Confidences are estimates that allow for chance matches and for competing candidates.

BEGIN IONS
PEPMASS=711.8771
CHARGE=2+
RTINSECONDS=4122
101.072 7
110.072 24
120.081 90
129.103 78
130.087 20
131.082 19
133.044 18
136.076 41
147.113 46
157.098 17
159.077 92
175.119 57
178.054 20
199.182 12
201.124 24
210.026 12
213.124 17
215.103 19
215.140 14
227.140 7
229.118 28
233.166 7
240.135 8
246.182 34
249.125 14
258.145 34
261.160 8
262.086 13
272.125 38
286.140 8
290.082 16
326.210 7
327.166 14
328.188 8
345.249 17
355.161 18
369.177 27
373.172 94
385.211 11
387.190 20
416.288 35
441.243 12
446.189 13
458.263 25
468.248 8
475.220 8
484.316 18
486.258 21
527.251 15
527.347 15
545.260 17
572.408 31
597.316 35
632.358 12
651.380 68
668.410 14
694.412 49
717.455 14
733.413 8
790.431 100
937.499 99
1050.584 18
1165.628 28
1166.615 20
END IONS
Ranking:
1) TGVDLFGTTDAVVK - 99%
Monoisotopic mass: 1421.7402 Da
Matched intensity: 61%
Bonds covered: 11 of 13
Precursor neutral mass: 1421.740 Da
Fragment ions: imm(F) = 120.081, y1-H2O = 129.103, y1-NH3 = 130.087, a2 = 131.082, y1 = 147.113, int. GV = 157.098, b2 = 159.077, int. DL-CO = 201.124, int. VD = 215.103, int. DL = 229.118, int. LF-CO = 233.166, b3-H2O = 240.135, y2 = 246.182, b3 = 258.145, int. LF = 261.160, int. GVD = 272.125, int. DAV = 286.140, int. VDL = 328.188, y3 = 345.249, b4-H2O = 355.161, b4 = 373.172, int. GVDL = 385.211, int. TDAV = 387.190, y4 = 416.288, a5 = 458.263, b5-H2O = 468.248, b5 = 486.258, y6 = 632.358, y7 = 733.413, y8 = 790.431, y9 = 937.499, y10 = 1050.584

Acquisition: Source organism: Homo sapiens. Fragment ions were generated by HCD.